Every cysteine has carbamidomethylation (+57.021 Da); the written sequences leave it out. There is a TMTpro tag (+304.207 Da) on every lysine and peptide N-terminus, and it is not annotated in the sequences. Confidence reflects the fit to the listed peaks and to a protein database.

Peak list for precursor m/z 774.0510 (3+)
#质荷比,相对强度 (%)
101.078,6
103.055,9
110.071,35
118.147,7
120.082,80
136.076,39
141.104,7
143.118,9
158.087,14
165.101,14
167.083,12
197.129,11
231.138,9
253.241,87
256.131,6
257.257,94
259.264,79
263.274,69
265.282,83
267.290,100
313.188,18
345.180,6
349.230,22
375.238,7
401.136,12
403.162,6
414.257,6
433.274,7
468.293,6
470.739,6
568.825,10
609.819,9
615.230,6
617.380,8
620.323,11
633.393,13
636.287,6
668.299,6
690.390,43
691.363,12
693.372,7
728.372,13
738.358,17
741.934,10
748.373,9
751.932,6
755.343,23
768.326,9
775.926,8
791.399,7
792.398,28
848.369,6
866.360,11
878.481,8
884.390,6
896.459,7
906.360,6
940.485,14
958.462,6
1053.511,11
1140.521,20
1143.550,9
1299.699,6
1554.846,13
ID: GEEATFQISGLQSNTDYR
Est. probability: 90%
Mods: only the fixed ones | Elemental formula: C93[13C]7H155N25[15N]2O36 | Bond coverage: 7 of 17 | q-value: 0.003 | Stretches of unproven order: G1-E3, F6-I8, G10-Q12, N14-R18
Interpreted peaks: 120.082 immonium F, 136.076 immonium Y, 792.398 b5+, 755.343 y6+, 1140.521 y10+, 691.363 b4+, 620.323 b3+, 1053.511 y9+, 866.360 y7-NH3+, 668.299 y5+

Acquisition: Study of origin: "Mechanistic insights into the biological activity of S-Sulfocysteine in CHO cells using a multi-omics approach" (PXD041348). Organism of origin: Cricetulus griseus. Recorded for this sample: run type: fraction series; strain: CHO-K1 GS; material: cells; extract: tryptic peptides, high pH reversed-phase fraction; fraction: fraction 2. Cleavage enzyme: trypsin. Spectrometer: timsTOF Pro.